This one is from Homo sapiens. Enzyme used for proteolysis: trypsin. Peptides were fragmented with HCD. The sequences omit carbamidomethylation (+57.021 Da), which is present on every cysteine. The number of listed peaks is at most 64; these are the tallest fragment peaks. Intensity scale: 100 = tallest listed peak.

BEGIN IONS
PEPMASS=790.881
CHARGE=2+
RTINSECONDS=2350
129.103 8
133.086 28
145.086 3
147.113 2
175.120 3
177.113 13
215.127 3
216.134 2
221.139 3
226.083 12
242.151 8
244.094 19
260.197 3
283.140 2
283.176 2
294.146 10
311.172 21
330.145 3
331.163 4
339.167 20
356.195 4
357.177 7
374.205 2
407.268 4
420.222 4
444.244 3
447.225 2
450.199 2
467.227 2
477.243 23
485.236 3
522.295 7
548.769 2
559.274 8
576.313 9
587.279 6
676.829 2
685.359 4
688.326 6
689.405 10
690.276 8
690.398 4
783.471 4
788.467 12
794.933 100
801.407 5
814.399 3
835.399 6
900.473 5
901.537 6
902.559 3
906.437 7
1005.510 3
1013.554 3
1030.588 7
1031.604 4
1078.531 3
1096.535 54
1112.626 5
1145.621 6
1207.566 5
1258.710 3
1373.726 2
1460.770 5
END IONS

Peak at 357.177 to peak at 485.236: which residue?
The residue mass of glutamine (Q) is 128.059, which matches the gap of 128.059.

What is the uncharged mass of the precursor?
Computed: 1579.747 Da. Method: (m/z − 1.00728) × 2.

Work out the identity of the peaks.
* 1096.535 = y9
* 339.167 = b3-H2O
* 244.094 = b2
* 226.083 = b2-H2O
* 129.103 = y1-H2O
* 690.276 = int. PGQEYN(deam)
* 522.295 = y4
* 357.177 = b3
* 1207.566 = y10-NH3
* 685.359 = y5
* 356.195 = int. NIQ
* 407.268 = y3
* 485.236 = b4
* 260.197 = y2
* 1078.531 = y9-H2O
* 814.399 = y6
* 147.113 = y1
* 548.769 = y9 2+
* 283.140 = int. QPG
* 467.227 = b4-H2O

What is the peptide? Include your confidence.
ENIQPGQEYN(deam)FLK (0.99)